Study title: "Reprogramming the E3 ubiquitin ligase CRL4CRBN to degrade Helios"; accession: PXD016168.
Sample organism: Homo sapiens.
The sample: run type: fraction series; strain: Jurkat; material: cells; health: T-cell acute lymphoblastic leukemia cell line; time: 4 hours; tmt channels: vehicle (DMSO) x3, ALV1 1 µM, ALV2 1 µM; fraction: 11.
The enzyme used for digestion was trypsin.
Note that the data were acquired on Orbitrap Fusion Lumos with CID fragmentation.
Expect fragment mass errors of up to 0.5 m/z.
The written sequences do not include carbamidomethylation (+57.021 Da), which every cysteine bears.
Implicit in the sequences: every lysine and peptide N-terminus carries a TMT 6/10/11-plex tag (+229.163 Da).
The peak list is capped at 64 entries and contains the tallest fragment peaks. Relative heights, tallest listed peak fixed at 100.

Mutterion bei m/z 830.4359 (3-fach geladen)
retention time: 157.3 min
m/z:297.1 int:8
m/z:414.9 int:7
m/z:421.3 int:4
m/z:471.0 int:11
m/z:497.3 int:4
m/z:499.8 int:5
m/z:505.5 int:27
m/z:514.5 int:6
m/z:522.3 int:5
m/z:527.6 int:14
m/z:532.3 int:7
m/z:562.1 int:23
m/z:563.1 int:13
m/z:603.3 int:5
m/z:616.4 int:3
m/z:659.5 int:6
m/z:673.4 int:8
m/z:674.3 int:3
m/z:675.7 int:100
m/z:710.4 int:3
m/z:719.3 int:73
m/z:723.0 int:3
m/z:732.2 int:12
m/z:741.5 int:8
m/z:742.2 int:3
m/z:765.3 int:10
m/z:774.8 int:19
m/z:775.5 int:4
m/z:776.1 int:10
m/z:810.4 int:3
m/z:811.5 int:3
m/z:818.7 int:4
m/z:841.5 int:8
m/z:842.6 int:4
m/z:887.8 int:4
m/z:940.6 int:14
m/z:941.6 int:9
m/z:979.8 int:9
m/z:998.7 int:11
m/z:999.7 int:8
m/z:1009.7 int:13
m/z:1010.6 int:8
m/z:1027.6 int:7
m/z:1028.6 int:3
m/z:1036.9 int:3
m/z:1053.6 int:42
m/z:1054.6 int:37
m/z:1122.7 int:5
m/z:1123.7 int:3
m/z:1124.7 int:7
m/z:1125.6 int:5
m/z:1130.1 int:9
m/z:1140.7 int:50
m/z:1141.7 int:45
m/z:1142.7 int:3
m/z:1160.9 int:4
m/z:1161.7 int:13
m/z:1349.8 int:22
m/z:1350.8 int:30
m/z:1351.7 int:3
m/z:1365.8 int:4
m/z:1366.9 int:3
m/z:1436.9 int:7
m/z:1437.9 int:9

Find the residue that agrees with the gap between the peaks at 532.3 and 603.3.
gap=71.0; residue=alanine (A); residue mass=71.0

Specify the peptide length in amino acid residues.
Length: 22 residues.

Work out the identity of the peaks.
532.3 (y_5) | 603.3 (y_6) | 414.9 (y_8 2+) | 1053.6 (y_10) | 527.6 (y_10 2+) | 1124.7 (y_11) | 1349.8 (y_13) | 675.7 (y_13 2+) | 732.2 (y_14 2+) | 775.5 (y_15 2+) | 616.4 (b_3) | 673.4 (b_4) | 841.5 (b_6) | 940.6 (b_7) | 471.0 (b_7 2+) | 1027.6 (b_8) | 1140.7 (b_9) | 1365.8 (b_11) | 1436.9 (b_12) | 719.3 (b_12 2+) | 979.8 (b_17 2+) | 810.4 (y_8-H2O) | 1009.7 (b_8-H2O) | 1122.7 (b_9-H2O) | 674.3 (b_4 M+1) | 842.6 (b_6 M+1) | 941.6 (b_7 M+1) | 1010.6 (b_8-H2O M+1) | 1028.6 (b_8 M+1) | 1123.7 (b_9-H2O M+1) | 1125.6 (y_11 M+1) | 1141.7 (b_9 M+1) | 1366.9 (b_11 M+1)

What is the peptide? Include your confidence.
WAEGPAVSLPQAPQPQAGGWGR (99%)

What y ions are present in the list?
y5, y6, y8, y10, y11, y13, y14 and y15.

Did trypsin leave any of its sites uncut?
There are none.

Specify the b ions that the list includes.
b3, b4, b6, b7, b8, b9, b11, b12 and b17.

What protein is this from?
DENN domain-containing protein 11 (DENND11, A4D1U4), residues 13 to 34.